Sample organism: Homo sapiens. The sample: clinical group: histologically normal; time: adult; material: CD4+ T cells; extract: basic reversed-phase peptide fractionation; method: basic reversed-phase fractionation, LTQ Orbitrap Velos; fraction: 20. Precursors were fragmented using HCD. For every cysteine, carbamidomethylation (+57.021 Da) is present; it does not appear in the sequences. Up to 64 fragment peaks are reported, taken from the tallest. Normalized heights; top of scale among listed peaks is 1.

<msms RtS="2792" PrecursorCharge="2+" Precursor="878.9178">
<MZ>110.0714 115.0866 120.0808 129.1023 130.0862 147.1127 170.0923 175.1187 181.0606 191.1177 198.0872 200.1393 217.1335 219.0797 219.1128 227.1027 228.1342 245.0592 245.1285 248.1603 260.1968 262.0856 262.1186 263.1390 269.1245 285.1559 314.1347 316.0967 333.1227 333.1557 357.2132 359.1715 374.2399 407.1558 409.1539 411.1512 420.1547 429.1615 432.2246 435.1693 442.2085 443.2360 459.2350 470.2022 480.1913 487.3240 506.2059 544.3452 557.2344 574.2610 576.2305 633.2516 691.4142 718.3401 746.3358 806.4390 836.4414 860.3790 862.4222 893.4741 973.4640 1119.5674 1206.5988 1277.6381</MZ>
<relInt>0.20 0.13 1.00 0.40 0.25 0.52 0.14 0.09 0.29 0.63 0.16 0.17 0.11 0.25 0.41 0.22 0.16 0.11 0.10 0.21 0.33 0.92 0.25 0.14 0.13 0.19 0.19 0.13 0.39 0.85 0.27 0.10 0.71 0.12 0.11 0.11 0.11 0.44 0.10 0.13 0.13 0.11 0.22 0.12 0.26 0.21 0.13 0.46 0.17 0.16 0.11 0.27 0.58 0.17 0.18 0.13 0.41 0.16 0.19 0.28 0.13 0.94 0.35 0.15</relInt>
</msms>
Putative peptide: AFNM[Oxidation]ASPESDFGINLK
Assignment confidence: secure
Modified residues: oxidation on M4
Calculated mass: 1755.8138 Da
Precursor error: +4.1 ppm
Matched intensity: 75%
Bonds covered: 13 of 15
Protein match: Neuroblast differentiation-associated protein AHNAK (AHNAK, Q09666)
Location: 5547-5562
Protein's organism: Homo sapiens
Measured neutral mass: 1755.821 Da
Residues the ladder does not order: A1-F2, P7-E8
Fragment matches: 120.0808 -> Imm-F, 129.1023 -> y1-H2O, 130.0862 -> y1-NH3, 147.1127 -> y1, 191.1177 -> a2, 200.1393 -> int. IN-CO, 219.0797 -> int. M[Oxidation]A, 219.1128 -> b2, 227.1027 -> int. PE, 228.1342 -> int. IN, 260.1968 -> y2, 262.0856 -> int. NM[Oxidation], 262.1186 -> int. FN, 285.1559 -> int. GIN, 314.1347 -> int. SPE, 333.1227 -> int. NM[Oxidation]A, 333.1557 -> b3, 357.2132 -> y3-NH3, 374.2399 -> y3, 407.1558 -> int. SDFG, 409.1539 -> int. FNM[Oxidation], 420.1547 -> int. NM[Oxidation]AS, 429.1615 -> int. PESD, 432.2246 -> int. FGIN, 480.1913 -> b4, 487.3240 -> y4, 544.3452 -> y5, 574.2610 -> b6-CH4SO, 576.2305 -> int. PESDF, 633.2516 -> int. PESDFG, 691.4142 -> y6, 806.4390 -> y7, 893.4741 -> y8, 1119.5674 -> y10, 1206.5988 -> y11, 1277.6381 -> y12